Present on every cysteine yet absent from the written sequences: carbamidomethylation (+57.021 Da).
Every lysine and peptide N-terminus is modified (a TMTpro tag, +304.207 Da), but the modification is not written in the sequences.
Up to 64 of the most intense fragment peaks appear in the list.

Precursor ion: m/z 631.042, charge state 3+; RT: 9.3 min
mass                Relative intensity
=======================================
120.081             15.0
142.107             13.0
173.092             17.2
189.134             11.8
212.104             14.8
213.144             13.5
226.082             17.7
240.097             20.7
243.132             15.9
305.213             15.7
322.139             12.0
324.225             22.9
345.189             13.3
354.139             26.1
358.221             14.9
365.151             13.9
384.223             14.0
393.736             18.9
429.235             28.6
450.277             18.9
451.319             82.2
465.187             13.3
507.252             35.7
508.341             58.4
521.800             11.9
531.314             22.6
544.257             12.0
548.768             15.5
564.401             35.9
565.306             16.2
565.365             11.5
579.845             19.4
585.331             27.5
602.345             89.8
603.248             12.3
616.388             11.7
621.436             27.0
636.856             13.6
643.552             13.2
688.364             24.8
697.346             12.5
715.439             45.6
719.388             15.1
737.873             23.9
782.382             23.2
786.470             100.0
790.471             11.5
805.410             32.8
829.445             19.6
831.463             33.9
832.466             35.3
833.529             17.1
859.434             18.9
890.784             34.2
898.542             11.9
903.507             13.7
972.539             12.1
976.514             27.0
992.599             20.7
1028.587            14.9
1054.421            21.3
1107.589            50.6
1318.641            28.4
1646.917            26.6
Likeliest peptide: PEALAIEQNLGK
Match confidence: 0.99
Modifications: only the fixed ones | Matched intensity: 31% | Backbone bonds with an ion: 8 of 11 | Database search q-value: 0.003 | Protein match: Microtubule-associated protein 1B (MAP1B, P46821) | Precursor neutral mass: 1890.104 Da | Specificity: one end was not made by the enzyme | Order not fixed by the main ion series: P1-E2, I6-E7, Q8-N9
Matched peaks: cleaved tag = 305.21, y1 = 451.32, y2 = 508.34, b2 = 531.31, y8-H2O²⁺ = 579.85, b3 = 602.35, y3 = 621.44, b4 = 715.44, b5 = 786.47, b7 = 1028.59

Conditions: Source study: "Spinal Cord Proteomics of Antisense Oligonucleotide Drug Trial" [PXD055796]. The origin of the sample is Homo sapiens. Sample conditions: run type: fraction series; material: spinal cord tissue; extract: high-pH reversed-phase peptide fraction; fraction: 86. Proteolysis: trypsin. Setup: Orbitrap Astral, HCD.